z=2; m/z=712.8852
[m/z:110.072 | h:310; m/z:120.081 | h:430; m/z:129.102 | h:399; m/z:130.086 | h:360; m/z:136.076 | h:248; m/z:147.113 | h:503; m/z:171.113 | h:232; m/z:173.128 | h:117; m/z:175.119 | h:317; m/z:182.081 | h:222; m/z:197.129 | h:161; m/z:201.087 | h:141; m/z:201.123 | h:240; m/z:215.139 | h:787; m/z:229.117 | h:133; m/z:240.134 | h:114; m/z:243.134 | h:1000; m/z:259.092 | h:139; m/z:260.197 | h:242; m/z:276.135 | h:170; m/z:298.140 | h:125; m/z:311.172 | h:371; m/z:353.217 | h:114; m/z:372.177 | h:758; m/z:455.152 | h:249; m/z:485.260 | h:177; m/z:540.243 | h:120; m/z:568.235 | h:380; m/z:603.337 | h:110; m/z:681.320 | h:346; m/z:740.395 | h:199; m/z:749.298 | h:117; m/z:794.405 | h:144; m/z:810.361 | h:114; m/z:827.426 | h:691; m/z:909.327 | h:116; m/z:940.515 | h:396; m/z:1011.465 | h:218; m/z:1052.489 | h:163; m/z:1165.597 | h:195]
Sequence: LEELISHDDIIK (confidence 99%)
Intensity explained: 61%
Assigned peaks:
ion	m/z
immonium H	110.072
y1-H2O+	129.102
y1-NH3+	130.086
y1+	147.113
int. IS-CO	173.128
int. IS	201.123
a2+	215.139
int. DI	229.117
b2+	243.134
int. EE	259.092
y2+	260.197
b3+	372.177
int. SHDD	455.152
b4+	485.260
y5+	603.337
y6+	740.395
y7+	827.426
y8+	940.515
b9+	1052.489

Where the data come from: The study covers Spodoptera frugiperda and Trichoplusia ni. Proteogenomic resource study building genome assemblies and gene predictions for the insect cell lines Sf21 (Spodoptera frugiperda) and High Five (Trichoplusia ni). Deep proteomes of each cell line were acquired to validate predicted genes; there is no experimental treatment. Conditions of this sample: strain: Sf21; material: cells; extract: tryptic peptides, high pH reversed-phase prefractionated; method: MaxQuant Andromeda peak list, HCD FTMS. The proteins had been digested by trypsin. Note that fragments of known charge are reported as if singly charged.